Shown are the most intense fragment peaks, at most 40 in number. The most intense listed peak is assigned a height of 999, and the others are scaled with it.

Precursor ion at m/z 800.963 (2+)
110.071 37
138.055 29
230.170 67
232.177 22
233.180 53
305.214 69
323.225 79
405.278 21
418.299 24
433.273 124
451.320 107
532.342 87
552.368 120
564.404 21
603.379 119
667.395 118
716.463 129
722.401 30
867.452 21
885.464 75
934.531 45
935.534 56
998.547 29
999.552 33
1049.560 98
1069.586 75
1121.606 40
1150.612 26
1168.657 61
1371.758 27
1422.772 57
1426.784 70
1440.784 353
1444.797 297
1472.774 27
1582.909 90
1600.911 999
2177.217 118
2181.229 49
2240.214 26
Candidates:
#1 (+304.21)-QVALW(+31.99)DTK(+304.21) (0.90)
Chemical formula: C60[13C]14H119N13[15N]4O21; Cleavages seen: 7 of 7; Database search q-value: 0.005; From protein: Coronin-1A (Coro1a, Q91ZN1); Residues the ladder does not order: none
Fragment annotation: 1600.911 [precursor], 716.463 [b4], 433.273 [b1], 552.368 [y2], 603.379 [b3], 667.395 [y3], 451.320 [y1], 1049.560 [b6], 532.342 [b2], 885.464 [y4], 1069.586 [y6], 305.214 [tag ion], 1168.657 [y7], 934.531 [b5], 999.552 [y5 isotope], 998.547 [y5], 1150.612 [b7], 405.278 [a1], 867.452 [y4-H2O]

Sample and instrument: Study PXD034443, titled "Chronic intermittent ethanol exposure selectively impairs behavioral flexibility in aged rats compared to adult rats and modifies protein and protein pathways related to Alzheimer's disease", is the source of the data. Taxon: Rattus norvegicus. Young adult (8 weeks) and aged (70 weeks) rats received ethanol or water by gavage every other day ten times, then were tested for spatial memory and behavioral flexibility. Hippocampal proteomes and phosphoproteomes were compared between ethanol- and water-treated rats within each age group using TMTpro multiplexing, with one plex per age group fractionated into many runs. Proteins were digested with trypsin. The mass spectrometer was Q Exactive HF.